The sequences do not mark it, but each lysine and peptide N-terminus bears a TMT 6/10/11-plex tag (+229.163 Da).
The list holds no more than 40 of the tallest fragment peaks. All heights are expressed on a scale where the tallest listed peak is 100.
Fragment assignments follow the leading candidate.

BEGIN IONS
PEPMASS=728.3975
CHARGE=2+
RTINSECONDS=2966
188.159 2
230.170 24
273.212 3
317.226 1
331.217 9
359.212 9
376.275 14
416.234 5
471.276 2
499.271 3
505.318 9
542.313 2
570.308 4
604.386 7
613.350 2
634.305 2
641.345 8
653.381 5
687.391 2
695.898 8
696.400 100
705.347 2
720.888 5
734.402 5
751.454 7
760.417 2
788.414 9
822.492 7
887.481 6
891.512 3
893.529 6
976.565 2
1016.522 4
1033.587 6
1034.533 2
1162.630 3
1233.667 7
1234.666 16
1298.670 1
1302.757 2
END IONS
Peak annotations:
ion	m/z
whole tag	230.170
a1	331.217
b1	359.212
y1	376.275
b2	416.234
b3-CH4SO	499.271
y2	505.318
b4-CH4SO	570.308
y3	604.386
b4	634.305
b5-CH4SO	641.345
p-CH4SO++	696.400
b5	705.347
y4	751.454
b6-CH4SO	788.414
y5	822.492
b7-CH4SO	887.481
y6	893.529
y7-CH4SO	976.565
b8-CH4SO	1016.522
y8-CH4SO	1033.587
Putative peptide: EGM(+15.99)AAFVEK
Estimated confidence: high
Alternative assignments: n/a
Modified residues: oxidation on M3 | Elemental formula: C59[13C]8H108N12[15N]2O19S | Monoisotopic mass: 1454.7845 Da | Mass error: -2.8 ppm | Explained intensity: 77% | Protein match: Enoyl-CoA hydratase, mitochondrial (ECHS1, F6QV70) | Protein positions: 266-274 | Order not shown by the fragments: none

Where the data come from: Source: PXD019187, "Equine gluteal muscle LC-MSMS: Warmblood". Sample from Equus caballus. Sample conditions: strain: Warmblood; material: gluteus medius muscle; mixed groups: myofibrillar myopathy and control horses in one TMT10 set; extract: RIPA buffer protein extract, tryptic peptides. Enzyme used for proteolysis: trypsin. Instrument for these spectra: Q Exactive HF.